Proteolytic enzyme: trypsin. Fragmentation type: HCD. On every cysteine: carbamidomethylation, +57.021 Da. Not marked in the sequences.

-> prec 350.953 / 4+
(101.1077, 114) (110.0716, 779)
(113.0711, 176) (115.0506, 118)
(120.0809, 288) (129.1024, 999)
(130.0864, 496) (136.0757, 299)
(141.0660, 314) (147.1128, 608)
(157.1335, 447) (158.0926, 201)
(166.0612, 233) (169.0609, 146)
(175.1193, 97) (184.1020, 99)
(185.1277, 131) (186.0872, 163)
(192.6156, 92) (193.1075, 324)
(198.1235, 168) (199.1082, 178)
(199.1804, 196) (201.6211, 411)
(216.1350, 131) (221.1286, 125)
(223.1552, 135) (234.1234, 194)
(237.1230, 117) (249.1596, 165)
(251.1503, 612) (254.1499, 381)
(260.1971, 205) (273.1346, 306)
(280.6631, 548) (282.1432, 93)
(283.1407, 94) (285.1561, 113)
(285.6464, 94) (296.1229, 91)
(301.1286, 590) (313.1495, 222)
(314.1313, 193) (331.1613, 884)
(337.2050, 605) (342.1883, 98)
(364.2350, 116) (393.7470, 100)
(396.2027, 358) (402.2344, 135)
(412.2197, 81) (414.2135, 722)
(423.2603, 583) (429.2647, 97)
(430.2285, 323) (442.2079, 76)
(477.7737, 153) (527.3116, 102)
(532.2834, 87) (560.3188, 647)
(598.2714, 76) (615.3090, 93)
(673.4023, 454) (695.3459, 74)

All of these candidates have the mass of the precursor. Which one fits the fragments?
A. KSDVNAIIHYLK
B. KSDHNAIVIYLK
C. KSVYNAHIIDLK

A, that is, KSDVNAIIHYLK. Matched fragment ions of the b and y series: 13 for A, 5 for B and 3 for C.

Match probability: 99%
Ion assignments: y1-H2O (129.1024), b3 (331.1613), imm(H) (110.0716), internal IHY (414.2135), y4 (560.3188), internal IH (251.1503), y1 (147.1128), y5(2+) (337.2050), internal HY (301.1286), y3 (423.2603), y4(2+) (280.6631), y1-NH3 (130.0864), y5 (673.4023), internal AI-CO (157.1335), b4 (430.2285), internal HY-CO (273.1346), imm(Y) (136.0757), b3-H2O (313.1495), y2 (260.1971), internal NA-CO (158.0926), b3-NH3 (314.1313), b2-NH3 (199.1082), b2-H2O (198.1235), internal NA (186.0872), y8-NH3(2+) (477.7737), a4 (402.2344), internal IH-CO (223.1552), internal AI (185.1277), b2 (216.1350), internal IIH (364.2350), a1 (101.1077), internal VNA (285.1561), y9-NH3(2+) (527.3116), y6(2+) (393.7470), y7(2+) (429.2647), b6 (615.3090), b4-H2O (412.2197)